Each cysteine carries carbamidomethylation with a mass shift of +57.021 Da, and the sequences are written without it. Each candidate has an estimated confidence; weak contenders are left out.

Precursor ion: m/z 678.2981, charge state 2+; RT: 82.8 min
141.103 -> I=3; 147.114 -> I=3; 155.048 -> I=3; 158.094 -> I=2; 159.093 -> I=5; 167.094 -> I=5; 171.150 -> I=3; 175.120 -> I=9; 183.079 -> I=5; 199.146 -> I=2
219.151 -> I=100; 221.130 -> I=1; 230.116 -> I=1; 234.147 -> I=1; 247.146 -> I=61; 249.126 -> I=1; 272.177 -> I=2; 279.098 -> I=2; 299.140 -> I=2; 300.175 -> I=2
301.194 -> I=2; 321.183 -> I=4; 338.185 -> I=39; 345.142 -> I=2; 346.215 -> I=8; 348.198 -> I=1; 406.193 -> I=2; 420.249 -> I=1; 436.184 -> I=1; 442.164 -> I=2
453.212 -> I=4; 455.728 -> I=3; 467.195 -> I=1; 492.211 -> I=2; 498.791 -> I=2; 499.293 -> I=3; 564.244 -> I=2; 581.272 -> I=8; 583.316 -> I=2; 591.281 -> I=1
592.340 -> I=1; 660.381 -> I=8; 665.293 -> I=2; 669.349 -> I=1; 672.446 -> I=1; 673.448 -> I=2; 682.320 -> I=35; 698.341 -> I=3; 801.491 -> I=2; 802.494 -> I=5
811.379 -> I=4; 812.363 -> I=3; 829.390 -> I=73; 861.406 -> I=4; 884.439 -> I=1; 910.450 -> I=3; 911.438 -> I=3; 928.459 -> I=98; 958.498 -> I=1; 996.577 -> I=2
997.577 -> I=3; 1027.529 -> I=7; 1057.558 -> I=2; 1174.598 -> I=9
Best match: (-17.03)-QGYYYDYVSSK, probability 90%
Error: +7.3 ppm | Matched intensity: 3% | Backbone bonds with an ion: 7 of 10 | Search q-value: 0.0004
Annotated peaks: {"y1": 147.11, "y2": 234.15, "y3": 321.18, "y4": 420.25, "y5": 583.32, "y6": 698.34, "y7": 861.41}

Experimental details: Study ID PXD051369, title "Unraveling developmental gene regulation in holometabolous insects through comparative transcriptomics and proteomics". The sample was obtained from Bombyx mori. Recorded for this sample: material: whole animal; time: egg, freshly laid (white); stage: egg. Digested with trypsin. The measurements used Orbitrap Exploris 480 as the mass spectrometer and HCD for fragmentation.